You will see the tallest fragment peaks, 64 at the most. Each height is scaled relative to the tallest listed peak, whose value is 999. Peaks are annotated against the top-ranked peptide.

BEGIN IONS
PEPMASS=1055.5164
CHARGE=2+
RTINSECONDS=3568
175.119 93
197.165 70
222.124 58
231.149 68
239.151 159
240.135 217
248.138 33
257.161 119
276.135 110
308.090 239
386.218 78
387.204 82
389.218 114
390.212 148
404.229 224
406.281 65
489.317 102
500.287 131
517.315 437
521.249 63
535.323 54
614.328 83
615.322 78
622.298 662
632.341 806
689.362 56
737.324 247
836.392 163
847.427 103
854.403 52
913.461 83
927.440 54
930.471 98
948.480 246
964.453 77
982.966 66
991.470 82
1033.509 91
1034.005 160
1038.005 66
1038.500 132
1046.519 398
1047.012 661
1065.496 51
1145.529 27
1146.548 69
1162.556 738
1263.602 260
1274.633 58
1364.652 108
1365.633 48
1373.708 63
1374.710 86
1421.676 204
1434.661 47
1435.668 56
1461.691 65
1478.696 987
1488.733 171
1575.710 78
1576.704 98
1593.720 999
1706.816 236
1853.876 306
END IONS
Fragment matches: 175.119 = y1 +R, 390.212 = y3 +TN, 521.249 = y4 +M, 622.298 = y5 +T, 737.324 = y6 +D, 836.392 = y7 +V, 964.453 = y8 +Q, 1065.496 = y9 +T, 1162.556 = y10 +P, 1263.602 = y11 +T, 1364.652 = y12 +T, 1421.676 = y13 +G, 1478.696 = y14 +G, 1593.720 = y15 +N[Deamidated], 1706.816 = y16 +L, 1853.876 = y17 +F, 927.440 = y17++, 991.470 = y18++ +Q, 257.161 = b2 +KQ, 404.229 = b3 +F, 517.315 = b4 +L, 632.341 = b5 +N[Deamidated], 689.362 = b6 +G, 847.427 = b8 +GT, 948.480 = b9 +T, 1274.633 = b12 +PTQ, 1373.708 = b13 +V, 1488.733 = b14 +D, 1145.529 = y10-NH3, 1575.710 = y15-H2O, 1576.704 = y15-NH3, 982.966 = y18-NH3++, 239.151 = b2-H2O, 240.135 = b2-NH3, 386.218 = b3-H2O, 387.204 = b3-NH3, 500.287 = b4-NH3, 614.328 = b5-H2O, 615.322 = b5-NH3, 930.471 = b9-H2O, 489.317 = a4, 1046.519 = p-H2O++, 1047.012 = p-NH3++, 248.138 = internal QF-CO, 276.135 = internal QF, 389.218 = internal QFL, 1374.710 = b13 13C
Possible sequences: {"KQFLN[Deamidated]GGTTPTQVDTMTNR": "high, 99%"}
Modifications: deamidation on N5 | Elemental formula: C88H144N26O32S | Precursor error: +1.0 ppm | Share of listed intensity explained: 88% | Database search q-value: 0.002

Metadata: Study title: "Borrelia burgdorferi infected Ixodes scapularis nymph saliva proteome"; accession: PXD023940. Recorded for this sample: organism: Ixodes scapularis; material: saliva. Peptides were produced with trypsin as the protease. MS/MS acquired on Q Exactive.